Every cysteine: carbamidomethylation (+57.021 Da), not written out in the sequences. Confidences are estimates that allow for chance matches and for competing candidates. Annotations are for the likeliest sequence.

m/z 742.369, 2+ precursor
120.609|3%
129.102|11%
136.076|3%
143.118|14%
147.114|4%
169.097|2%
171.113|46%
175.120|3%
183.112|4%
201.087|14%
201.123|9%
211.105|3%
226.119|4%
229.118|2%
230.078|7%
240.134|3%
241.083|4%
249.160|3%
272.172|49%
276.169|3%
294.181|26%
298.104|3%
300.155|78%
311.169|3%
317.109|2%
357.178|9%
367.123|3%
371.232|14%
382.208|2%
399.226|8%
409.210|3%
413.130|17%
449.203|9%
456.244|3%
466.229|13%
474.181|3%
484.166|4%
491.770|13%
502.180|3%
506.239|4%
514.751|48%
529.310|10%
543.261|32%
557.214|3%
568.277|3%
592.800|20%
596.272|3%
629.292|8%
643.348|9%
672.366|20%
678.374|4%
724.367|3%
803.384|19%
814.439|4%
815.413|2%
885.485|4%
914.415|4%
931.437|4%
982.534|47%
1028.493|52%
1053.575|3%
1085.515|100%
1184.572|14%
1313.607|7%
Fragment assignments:
175.12	y1 +R
272.17	y2 +P
529.31	y5 +GTV
643.35	y6 +N
803.38	y7 +C
931.44	y8 +Q
466.23	y8++
1028.49	y9 +P
514.75	y9++
1085.52	y10 +G
543.26	y10++
1184.57	y11 +V
592.80	y11++
171.11	b2 +VA
300.16	b3 +E
399.23	b4 +V
456.24	b5 +G
914.42	y8-NH3
506.24	y9-NH3++
143.12	a2
371.23	a4
183.11	internal TV-H2O
201.09	internal AE
201.12	internal TV
226.12	internal PQ
229.12	internal EV
357.18	internal AEVG
382.21	internal VGPQ
557.21	internal PQCNG
Potential peptides: {"VAEVGPQCNGTVPR": "very strong, 99%"}
Molecular formula: C61H102N20O21S | Matched intensity: 71% | Bond coverage: 10 of 13 | Source protein: non-specific serine/threonine protein kinase (PSYICH_LOCUS4557, A0A9P0CR31) | Residues: 3409-3422 | Organism: Psylliodes chrysocephalus | Observed mass: 1482.723 Da | Order not fixed by the main ion series: V1-A2, G10-V12

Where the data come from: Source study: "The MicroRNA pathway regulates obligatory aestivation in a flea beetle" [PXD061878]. Biological source: Psylliodes chrysocephalus. Sample details: material: whole body, adult females (pool of 4). Cleavage enzyme: trypsin. MS2 spectra: HCD, acquired on Q Exactive.